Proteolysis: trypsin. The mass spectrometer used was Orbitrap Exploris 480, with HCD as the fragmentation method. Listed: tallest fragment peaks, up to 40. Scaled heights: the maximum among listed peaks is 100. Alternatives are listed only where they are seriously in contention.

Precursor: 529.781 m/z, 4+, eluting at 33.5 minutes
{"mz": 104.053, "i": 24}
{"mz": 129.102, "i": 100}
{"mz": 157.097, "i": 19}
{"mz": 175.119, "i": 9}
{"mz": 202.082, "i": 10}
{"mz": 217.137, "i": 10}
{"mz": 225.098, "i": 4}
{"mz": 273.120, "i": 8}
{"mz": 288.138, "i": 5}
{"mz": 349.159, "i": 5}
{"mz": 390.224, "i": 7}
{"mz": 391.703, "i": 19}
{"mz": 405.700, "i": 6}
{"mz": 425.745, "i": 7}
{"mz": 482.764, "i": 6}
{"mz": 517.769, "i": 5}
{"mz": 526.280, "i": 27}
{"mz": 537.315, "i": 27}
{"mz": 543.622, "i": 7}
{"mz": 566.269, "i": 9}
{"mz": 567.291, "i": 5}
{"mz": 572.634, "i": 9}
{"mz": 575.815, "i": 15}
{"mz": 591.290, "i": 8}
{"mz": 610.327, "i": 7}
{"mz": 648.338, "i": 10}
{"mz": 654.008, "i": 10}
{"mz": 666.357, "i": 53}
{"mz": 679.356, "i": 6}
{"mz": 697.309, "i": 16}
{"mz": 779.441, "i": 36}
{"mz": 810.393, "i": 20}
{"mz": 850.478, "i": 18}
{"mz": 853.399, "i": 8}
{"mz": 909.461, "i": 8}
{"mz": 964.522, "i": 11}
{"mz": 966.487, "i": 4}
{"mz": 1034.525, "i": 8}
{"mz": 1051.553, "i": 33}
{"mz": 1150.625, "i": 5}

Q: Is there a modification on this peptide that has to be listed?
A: No, there is none to report.

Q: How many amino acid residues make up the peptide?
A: 19 residues long.

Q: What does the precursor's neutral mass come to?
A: 2115.095 Da = 4 × (m/z − 1.00728).

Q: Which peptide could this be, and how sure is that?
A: GVMLSHNNLVSNALESFKR
Probability correct: 99%
Close rivals: none in contention

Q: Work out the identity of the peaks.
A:
104.053 Imm-M
129.102 a2+
157.097 b2+
175.119 y1+
202.082 int. SN
225.098 int. SH
273.120 int. SNA
288.138 b3+
390.224 y6++
425.745 y7++
482.764 y8++
517.769 y9-NH3++
526.280 y9++
537.315 y4+
543.622 y14+++
572.634 y15+++
575.815 y10++
610.327 y16+++
654.008 y17+++
666.357 y5+
779.441 y6+
850.478 y7+
853.399 b8+
964.522 y8+
966.487 b9+
1034.525 y9-NH3+
1051.553 y9+
1150.625 y10+

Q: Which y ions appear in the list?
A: y1, y4, y5, y6, y7, y8, y9, y10, y14, y15, y16 and y17.

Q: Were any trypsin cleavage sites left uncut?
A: Number missed: 1, directly after K18.